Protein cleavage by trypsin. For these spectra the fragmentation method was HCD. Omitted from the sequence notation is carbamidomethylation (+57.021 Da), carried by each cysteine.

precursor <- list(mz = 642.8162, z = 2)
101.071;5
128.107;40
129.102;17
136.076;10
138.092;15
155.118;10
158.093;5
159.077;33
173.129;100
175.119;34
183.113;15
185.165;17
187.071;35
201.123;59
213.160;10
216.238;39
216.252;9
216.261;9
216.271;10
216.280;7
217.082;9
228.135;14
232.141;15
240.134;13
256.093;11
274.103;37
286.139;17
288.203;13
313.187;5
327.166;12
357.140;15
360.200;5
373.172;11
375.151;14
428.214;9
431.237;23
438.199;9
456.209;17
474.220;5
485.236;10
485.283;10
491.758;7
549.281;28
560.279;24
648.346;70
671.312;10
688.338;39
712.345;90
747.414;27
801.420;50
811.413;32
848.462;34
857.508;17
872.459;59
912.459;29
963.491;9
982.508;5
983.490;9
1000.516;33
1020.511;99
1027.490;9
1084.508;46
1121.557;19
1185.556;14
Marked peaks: [(175.119, "y1 +R"), (288.203, "y2 +L"), (549.281, "y4 +NM[+15.9949]"), (712.345, "y5 +Y"), (811.413, "y6 +V"), (912.459, "y7 +T"), (1027.490, "y8 +D"), (1084.508, "y9 +G"), (1185.556, "y10 +T"), (201.123, "b2 +VT"), (373.172, "b4 +GD"), (474.220, "b5 +T"), (158.093, "y1-NH3"), (485.283, "y4-CH4SO"), (648.346, "y5-CH4SO"), (747.414, "y6-CH4SO"), (848.462, "y7-CH4SO"), (963.491, "y8-CH4SO"), (1020.511, "y9-CH4SO"), (1121.557, "y10-CH4SO"), (183.113, "b2-H2O"), (240.134, "b3-H2O"), (456.209, "b5-H2O"), (173.129, "a2"), (256.093, "int. TGD-H2O"), (274.103, "int. TGD"), (375.151, "int. TGDT"), (136.076, "immonium Y")]
Proposed sequence: VTGDTVYNM[+15.9949]LR [confident]
Modified residues: oxidation on M9
Formula: C54H89N15O19S
Intensity explained: 57%
Cleavages seen: 9 of 10
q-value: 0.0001
Residues whose order the peaks leave open: N8-M9
Apparently also in the isolation window: DAVQALQEAQGR (2+, m/z 643.33): b2 187.071, y2 232.141, b3 286.139, y3 360.200, y4 431.237, b5 485.236, y5 560.279, y6 688.338, y7 801.420, y8 872.459, y9 1000.516